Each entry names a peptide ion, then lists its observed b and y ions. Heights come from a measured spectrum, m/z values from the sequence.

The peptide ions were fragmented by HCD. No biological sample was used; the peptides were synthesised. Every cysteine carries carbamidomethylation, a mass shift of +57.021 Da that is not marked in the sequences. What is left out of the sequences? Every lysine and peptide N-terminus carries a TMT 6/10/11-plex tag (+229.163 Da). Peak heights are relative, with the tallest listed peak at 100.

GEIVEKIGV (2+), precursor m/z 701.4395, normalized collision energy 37
287.19|15 b1+
288.19|1 y3+
416.23|64 b2+
529.32|45 b3+
557.85|100 b6++
558.35|35 y8++
614.39|63 b7++
628.39|35 b4+
642.90|29 b8++
645.45|29 y4+
757.43|38 b5+
774.49|29 y5+
873.56|19 y6+
986.64|10 y7+
1115.69|4 y8+

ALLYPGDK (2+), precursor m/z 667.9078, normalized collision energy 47
301.21|100 b1+
323.19|1 y4++
376.28|34 y1+
414.29|71 b2+
491.30|3 y2+
527.38|27 b3+
548.32|6 y3+
645.38|22 y4+
690.44|3 b4+
808.44|3 y5+

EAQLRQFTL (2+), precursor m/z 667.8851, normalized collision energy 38
132.10|8 y1+
233.15|39 y2+
359.21|59 b1+
380.22|2 y3+
414.25|80 b5++
430.25|37 b2+
478.28|23 b6++
508.28|4 y4+
551.81|26 b7++
558.31|100 b3+
602.34|31 b8++
664.38|13 y5+
671.39|57 b4+
777.46|9 y6+
827.49|9 b5+
905.52|8 y7+
976.56|42 y8+

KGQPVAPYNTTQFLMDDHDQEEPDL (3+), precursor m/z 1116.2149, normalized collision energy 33
247.13|9 y2+
322.73|2 b2++
344.18|46 y3+
386.76|35 b3++
435.28|10 b4++
473.22|2 y4+
484.82|69 b5++
520.34|100 b6++
568.86|8 b7++
587.43|7 b1+
644.45|4 b2+
650.39|16 b8++
707.42|24 b9++
730.33|1 y6+
757.94|16 b10++
772.51|28 b3+
808.46|11 b11++
869.56|1 b4+
872.49|24 b12++
946.03|17 b13++
968.63|25 b5+
982.41|4 y8+
1002.57|9 b14++
1039.67|46 b6+
1068.09|2 b15++
1097.44|2 y9+
1125.60|4 b16++
1183.12|4 b17++
1212.47|4 y10+
1251.65|2 b18++
1299.78|3 b8+
1309.16|2 b19++
1343.51|3 y11+
1413.83|3 b9+
1437.71|2 b21++
1456.59|2 y12+
1502.23|4 b22++

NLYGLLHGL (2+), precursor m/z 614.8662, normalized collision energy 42
132.10|1 y1+
189.12|2 y2+
326.18|39 y3+
344.21|37 b1+
439.27|1 y4+
457.30|39 b2+
620.36|26 b3+
677.38|100 b4+
790.47|56 b5+
903.55|11 b6+

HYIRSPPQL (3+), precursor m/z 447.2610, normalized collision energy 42
132.10|21 y1+
184.12|35 b1++
265.65|6 b2++
322.19|3 b3++
367.23|100 b1+
400.24|73 b4++
443.76|38 b5++
492.28|14 b6++
530.29|34 b2+
540.81|5 b7++
643.38|13 b3+
799.48|2 b4+

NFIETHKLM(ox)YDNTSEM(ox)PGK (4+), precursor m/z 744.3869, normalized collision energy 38
265.68|23 y3++
339.20|5 y4++
344.21|4 b1+
376.28|16 y1+
433.30|23 y2+
443.60|7 b7+++
481.29|8 b8+++
486.26|2 b6++
491.28|6 b2+
530.35|100 y3+
584.66|3 b10+++
604.37|5 b3+
623.00|9 b11+++
661.01|10 b12+++
664.89|17 b7++
677.39|7 y4+
694.70|4 b13+++
721.43|12 b8++
733.41|10 b4+
766.72|2 b15+++
794.95|4 b9++
806.43|2 y5+
834.46|5 b5+
876.48|1 b10++
893.46|2 y6+
933.99|4 b11++
971.51|2 b6+
991.02|3 b12++
1149.58|2 b15++

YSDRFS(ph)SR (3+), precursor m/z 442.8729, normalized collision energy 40
175.12|100 y1+
262.15|39 y2+
376.20|51 b4++
393.23|44 b1+
449.73|4 b5++
480.27|37 b2+
595.29|83 b3+

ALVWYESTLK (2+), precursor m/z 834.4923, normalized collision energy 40
301.21|77 b1+
376.28|47 y1+
414.29|100 b2+
489.36|15 y2+
513.36|64 b3+
590.41|10 y3+
677.44|18 y4+
699.44|17 b4+
806.48|10 y5+
862.50|7 b5+
969.55|13 y6+
991.55|7 b6+
1078.58|3 b7+
1155.62|10 y7+
1254.69|3 y8+
1367.78|2 y9+

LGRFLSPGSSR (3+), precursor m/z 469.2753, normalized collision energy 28
175.12|96 y1+
252.13|59 y5++
262.15|4 y2+
278.69|63 b3++
295.65|15 y6++
343.25|11 b1+
352.23|11 b4++
406.20|19 y4+
408.77|22 b5++
452.28|48 b6++
503.26|100 y5+
529.32|30 b8++
572.84|44 b9++
590.29|48 y6+
616.35|81 b10++
703.37|11 y7+
850.44|19 y8+

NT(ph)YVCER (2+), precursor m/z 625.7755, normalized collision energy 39
175.12|100 y1+
304.16|13 y2+
344.21|42 b1+
464.19|24 y3+
525.23|8 b2+
563.26|20 y4+
688.29|2 b3+
726.32|61 y5+
787.36|9 b4+
947.39|1 b5+

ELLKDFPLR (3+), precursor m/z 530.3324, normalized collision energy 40
175.12|47 y1+
288.20|1 y2+
359.21|16 b1+
385.26|9 y3+
471.82|9 b4++
472.30|15 b2+
502.81|2 y6++
529.34|100 b5++
532.32|67 y4+
559.35|2 y7++
585.38|7 b3+
602.87|27 b6++
615.89|6 y8++
647.35|4 y5+
651.40|5 b7++
707.94|8 b8++
1004.61|1 y6+
1057.67|2 b5+
1117.69|1 y7+

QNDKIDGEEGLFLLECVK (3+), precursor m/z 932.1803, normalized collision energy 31
358.23|5 b1+
376.28|39 y1+
472.27|2 b2+
475.34|14 y2+
529.32|5 b5++
586.84|100 b6++
635.37|32 y3+
679.87|12 b8++
744.39|20 b9++
764.42|44 y4+
772.90|21 b10++
829.44|48 b11++
877.50|38 y5+
902.98|64 b12++
959.52|55 b13++
990.59|23 y6+
1016.06|29 b14++
1057.64|3 b5+
1080.58|19 b15++
1104.62|18 y15++
1137.65|22 y7+
1160.60|6 b16++
1172.67|4 b6+
1210.13|5 b17++
1219.16|5 y17++
1307.76|9 y9+
1436.80|3 y10+
1622.87|19 y12+

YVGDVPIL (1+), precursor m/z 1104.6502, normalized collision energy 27
342.24|9 y3+
393.23|18 b1+
441.31|1 y4+
492.30|21 b2+
549.32|5 b3+
664.35|100 b4+
712.42|2 y7+
763.42|96 b5+
860.47|4 b6+
973.56|5 b7+